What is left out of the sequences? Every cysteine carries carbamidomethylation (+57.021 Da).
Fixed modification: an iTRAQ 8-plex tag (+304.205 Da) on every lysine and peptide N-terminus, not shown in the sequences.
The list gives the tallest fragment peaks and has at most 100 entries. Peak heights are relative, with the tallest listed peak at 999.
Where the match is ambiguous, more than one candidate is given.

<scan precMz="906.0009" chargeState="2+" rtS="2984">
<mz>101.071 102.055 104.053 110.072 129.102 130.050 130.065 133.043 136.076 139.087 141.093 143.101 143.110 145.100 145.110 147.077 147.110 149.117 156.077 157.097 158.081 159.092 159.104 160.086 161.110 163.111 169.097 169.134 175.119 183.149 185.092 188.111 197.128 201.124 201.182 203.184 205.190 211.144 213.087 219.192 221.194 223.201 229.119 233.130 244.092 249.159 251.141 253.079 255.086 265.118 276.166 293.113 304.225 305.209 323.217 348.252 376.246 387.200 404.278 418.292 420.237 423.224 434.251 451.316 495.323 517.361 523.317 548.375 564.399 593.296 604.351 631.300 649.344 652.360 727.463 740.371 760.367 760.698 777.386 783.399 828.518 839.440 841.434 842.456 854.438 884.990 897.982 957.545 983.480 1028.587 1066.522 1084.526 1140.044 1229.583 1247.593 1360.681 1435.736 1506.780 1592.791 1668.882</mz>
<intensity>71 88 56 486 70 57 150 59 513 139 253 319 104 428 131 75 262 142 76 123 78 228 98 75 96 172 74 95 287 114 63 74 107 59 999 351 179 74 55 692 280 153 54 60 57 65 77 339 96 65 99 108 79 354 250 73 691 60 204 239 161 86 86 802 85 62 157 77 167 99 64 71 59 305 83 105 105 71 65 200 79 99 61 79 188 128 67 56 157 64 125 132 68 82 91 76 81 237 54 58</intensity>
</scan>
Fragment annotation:
- 102.06: E immonium
- 104.05: M immonium
- 136.08: Y immonium
- 348.25: a1
- 376.25: b1
- 451.32: y1
- 495.32: a2
- 523.32: b2
- 564.40: y2
- 652.36: b3
- 727.46: y3
- 783.40: b4
- 828.52: y4
- 854.44: b5
- 957.55: y5
- 983.48: b6
- 1028.59: y6
- 1066.52: b7-H2O
- 1084.53: b7
- 1229.58: b8-H2O
- 1247.59: b8
- 1360.68: b9
- 1435.74: y9
Match: AFEMAETYIK (near certain)
Mods: only the fixed ones | Error: +4.2 ppm | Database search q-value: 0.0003 | Observed mass: 1809.987 Da | Order taken from the database: none

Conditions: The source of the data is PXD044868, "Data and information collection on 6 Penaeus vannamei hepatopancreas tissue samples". organism=Penaeus vannamei. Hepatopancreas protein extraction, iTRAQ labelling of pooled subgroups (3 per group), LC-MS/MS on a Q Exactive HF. The proteins underwent trypsin digestion. Measured on Q Exactive HF.